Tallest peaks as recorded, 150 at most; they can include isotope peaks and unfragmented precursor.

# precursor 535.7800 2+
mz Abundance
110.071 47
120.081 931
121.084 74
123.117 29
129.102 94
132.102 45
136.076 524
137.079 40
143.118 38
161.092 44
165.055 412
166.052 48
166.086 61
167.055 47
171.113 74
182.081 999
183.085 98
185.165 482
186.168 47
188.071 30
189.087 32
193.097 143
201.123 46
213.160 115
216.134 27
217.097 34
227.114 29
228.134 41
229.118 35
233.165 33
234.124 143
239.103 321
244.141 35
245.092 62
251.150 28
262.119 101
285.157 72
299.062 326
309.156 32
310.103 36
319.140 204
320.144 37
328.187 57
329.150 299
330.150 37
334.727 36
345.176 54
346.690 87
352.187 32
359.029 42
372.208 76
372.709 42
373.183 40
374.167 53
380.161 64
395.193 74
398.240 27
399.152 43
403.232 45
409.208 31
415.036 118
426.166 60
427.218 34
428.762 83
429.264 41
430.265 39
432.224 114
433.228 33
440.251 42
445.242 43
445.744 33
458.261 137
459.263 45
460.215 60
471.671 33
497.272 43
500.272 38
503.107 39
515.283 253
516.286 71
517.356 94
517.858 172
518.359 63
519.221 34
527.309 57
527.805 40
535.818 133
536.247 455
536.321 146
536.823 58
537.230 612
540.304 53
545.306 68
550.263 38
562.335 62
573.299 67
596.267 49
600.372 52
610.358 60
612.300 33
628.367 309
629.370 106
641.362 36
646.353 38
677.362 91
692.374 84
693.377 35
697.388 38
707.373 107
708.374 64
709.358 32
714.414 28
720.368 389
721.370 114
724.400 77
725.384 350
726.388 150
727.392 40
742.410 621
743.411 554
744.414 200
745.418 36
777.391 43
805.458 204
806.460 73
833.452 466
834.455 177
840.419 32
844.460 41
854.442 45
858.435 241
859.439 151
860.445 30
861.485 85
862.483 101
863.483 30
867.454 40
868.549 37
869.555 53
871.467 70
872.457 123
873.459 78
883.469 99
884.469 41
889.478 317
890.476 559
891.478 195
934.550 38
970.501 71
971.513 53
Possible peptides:
1. KSELGLNFY (near certain, 99%)
Modifications: none
Chemical formula: C50H75N11O15
Precursor error: +1.0 ppm
Share of listed intensity explained: 44%
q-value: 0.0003
Organism: Homo sapiens
Precursor neutral mass: 1069.545 Da
Ion assignments: imm F = 120.08; imm F M+1 = 121.08; imm Y = 136.08; imm Y M+1 = 137.08; internal LG-CO = 143.12; internal LG = 171.11; y1+ = 182.08; y1+ M+1 = 183.09; b2+ = 216.13; internal LN = 228.13; internal NF-CO = 234.12; internal NF = 262.12; internal GLN = 285.16; y2+ = 329.15; y2+ M+1 = 330.15; b3+ = 345.18; internal LGLN = 398.24; y3-NH3+ = 426.17; a4+ = 430.27; internal GLNF = 432.22; internal GLNF M+1 = 433.23; b4-H2O+ = 440.25; b8++ = 445.24; b8++ M+1 = 445.74; b4+ = 458.26; b4+ M+1 = 459.26; b5-H2O+ = 497.27; b5+ = 515.28; b5+ M+1 = 516.29; y5-NH3+ = 596.27; a6+ = 600.37; b6-H2O+ = 610.36; b6+ = 628.37; b6+ M+1 = 629.37; y6-NH3+ = 709.36; a7+ = 714.41; b7-H2O+ = 724.40; b7-NH3+ = 725.38; b7-NH3+ M+1 = 726.39; b7-NH3+ M+2 = 727.39; b7+ = 742.41; b7+ M+1 = 743.41; b7+ M+2 = 744.41; b7+ M+3 = 745.42; a8+ = 861.49; b8-H2O+ = 871.47; b8-NH3+ = 872.46; b8-NH3+ M+1 = 873.46; b8+ = 889.48

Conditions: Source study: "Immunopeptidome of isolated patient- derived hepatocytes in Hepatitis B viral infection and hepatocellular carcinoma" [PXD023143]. The sample analysed here came from Homo sapiens. Data were acquired on peptides that had not been treated with a protease. MS instrument: Orbitrap Fusion Lumos | fragmentation: HCD.